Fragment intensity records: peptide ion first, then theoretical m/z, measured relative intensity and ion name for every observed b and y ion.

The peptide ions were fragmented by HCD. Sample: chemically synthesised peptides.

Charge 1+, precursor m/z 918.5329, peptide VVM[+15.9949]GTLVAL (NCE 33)
199.144:20.5 (b2)
203.139:5.2 (y2)
346.180:65.3 (b3)
403.201:12.4 (b4)
504.249:69.4 (b5)
617.333:100.0 (b6)
716.401:24.8 (b7)
787.438:8.3 (b8)

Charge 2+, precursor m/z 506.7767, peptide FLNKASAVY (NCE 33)
182.081:100.0 (y1)
261.160:8.6 (b2)
281.150:8.6 (y2)
375.203:3.5 (b3)
503.298:3.9 (b4)
574.335:4.4 (b5)
638.351:3.3 (y6)
661.367:4.2 (b6)
732.404:38.8 (b7)
752.394:14.3 (y7)
831.472:12.5 (b8)

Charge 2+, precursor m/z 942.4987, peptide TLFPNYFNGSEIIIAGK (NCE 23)
147.113:0.5 (y1)
204.134:3.8 (y2)
215.139:13.9 (b2)
275.171:8.2 (y3)
362.207:8.2 (b3)
388.255:6.0 (y4)
459.260:0.7 (b4)
501.340:2.4 (y5)
573.303:0.8 (b5)
614.424:0.7 (y6)
656.351:0.2 (y12(2+))
713.372:0.3 (y13(2+))
736.366:4.0 (b6)
743.466:0.6 (y7)
761.899:100.0 (y14(2+))
830.498:0.9 (y8)
835.433:45.8 (y15(2+))
883.435:1.4 (b7)
887.520:3.5 (y9)
891.975:0.1 (y16(2+))
997.478:0.6 (b8)
1001.563:5.2 (y10)
1054.499:0.2 (b9)
1141.531:0.2 (b10)
1148.631:7.6 (y11)
1270.574:0.2 (b11)
1311.694:2.5 (y12)
1383.658:0.7 (b12)
1425.737:1.3 (y13)
1496.742:0.9 (b13)
1522.790:12.2 (y14)
1609.826:0.7 (b14)
1669.858:0.9 (y15)
1680.863:0.4 (b15)

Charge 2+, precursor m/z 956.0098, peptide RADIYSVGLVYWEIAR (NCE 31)
175.119:53.6 (y1)
228.146:8.8 (b2)
246.156:7.0 (y2)
343.172:100.0 (b3)
359.240:27.9 (y3)
456.257:12.4 (b4)
488.267:8.2 (b9(2+))
537.801:6.9 (b10(2+))
619.320:10.3 (b5)
619.332:10.3 (b11(2+))
674.362:4.8 (y5)
706.352:6.4 (b6)
776.893:3.3 (b13(2+))
805.420:6.9 (b7)
837.425:7.4 (y6)
862.442:7.9 (b8)
936.494:6.4 (y7)
975.526:19.6 (b9)
1074.594:26.0 (b10)
1106.599:22.2 (y9)
1205.668:12.1 (y10)
1237.658:18.4 (b11)
1292.700:14.8 (y11)
1423.737:7.9 (b12)
1455.763:18.2 (y12)
1552.779:20.7 (b13)
1568.847:48.3 (y13)
1683.874:6.3 (y14)
1736.901:12.3 (b15)
1754.911:8.0 (y15)

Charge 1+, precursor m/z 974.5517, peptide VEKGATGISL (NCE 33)
219.134:24.4 (y2)
229.118:45.9 (b2)
357.213:22.9 (b3)
414.235:36.2 (b4)
485.272:78.7 (b5)
586.320:49.3 (b6)
643.341:48.6 (b7)
746.441:78.7 (y8)
756.425:100.0 (b8)
843.457:43.9 (b9)
875.483:23.9 (y9)

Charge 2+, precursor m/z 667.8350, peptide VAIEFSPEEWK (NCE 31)
147.113:29.1 (y1)
171.113:62.5 (b2)
284.197:21.7 (b3)
333.192:19.9 (y2)
344.669:8.6 (y5(2+))
413.239:12.7 (b4)
462.235:9.1 (y3)
582.782:5.5 (y9(2+))
688.330:59.6 (y5)
775.362:64.8 (y6)
922.430:100.0 (y7)
1051.473:81.3 (y8)
1164.557:24.3 (y9)
1235.594:15.1 (y10)

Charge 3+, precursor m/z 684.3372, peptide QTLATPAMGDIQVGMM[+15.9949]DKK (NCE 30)
147.113:14.7 (y1)
230.114:15.6 (b2)
275.208:17.4 (y2)
343.198:3.0 (b3)
533.275:9.2 (y9(2+))
619.299:2.5 (y11(2+))
683.372:2.8 (b7)
720.338:8.4 (y13(2+))
725.332:27.3 (y6)
768.865:100.0 (y14(2+))
819.388:26.3 (y15(2+))
824.400:22.2 (y7)
854.907:8.5 (y16(2+))
871.434:3.9 (b9)
911.449:11.8 (y17(2+))
952.459:17.0 (y8)
961.973:2.5 (y18(2+))
1065.543:3.9 (y9)
1180.570:3.5 (y10)
1237.592:12.2 (y11)
1368.632:3.6 (y12)

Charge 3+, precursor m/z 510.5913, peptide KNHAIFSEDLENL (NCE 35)
132.102:25.4 (y1)
246.145:11.1 (y2)
282.666:1.6 (b5(2+))
356.200:4.0 (b6(2+))
380.204:5.2 (b3)
399.716:7.5 (b7(2+))
451.241:11.4 (b4)
464.238:12.3 (b8(2+))
521.751:100.0 (b9(2+))
564.325:23.4 (b5)
578.293:13.2 (b10(2+))
642.815:5.1 (b11(2+))
711.394:10.4 (b6)
798.426:4.8 (b7)
927.468:4.6 (b8)
1042.495:27.8 (b9)
1155.579:4.6 (b10)

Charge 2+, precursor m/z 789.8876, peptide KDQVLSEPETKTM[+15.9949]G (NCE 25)
223.075:11.1 (y2)
244.129:12.0 (b2)
324.122:30.0 (y3)
372.188:6.2 (b3)
452.217:11.4 (y4)
471.256:24.8 (b4)
553.265:22.2 (y5)
584.340:40.6 (b5)
628.330:3.4 (b11(2+))
668.327:4.2 (y12(2+))
671.372:14.2 (b6)
678.854:23.1 (b12(2+))
682.308:2.0 (y6)
752.372:34.9 (b13(2+))
779.360:100.0 (y7)
800.415:64.6 (b7)
908.403:12.1 (y8)
995.435:41.5 (y9)
1026.510:18.9 (b9)
1108.519:26.3 (y10)
1127.558:11.5 (b10)
1207.588:7.2 (y11)
1255.653:17.4 (b11)
1335.646:4.2 (y12)
1356.701:2.2 (b12)
1450.673:2.6 (y13)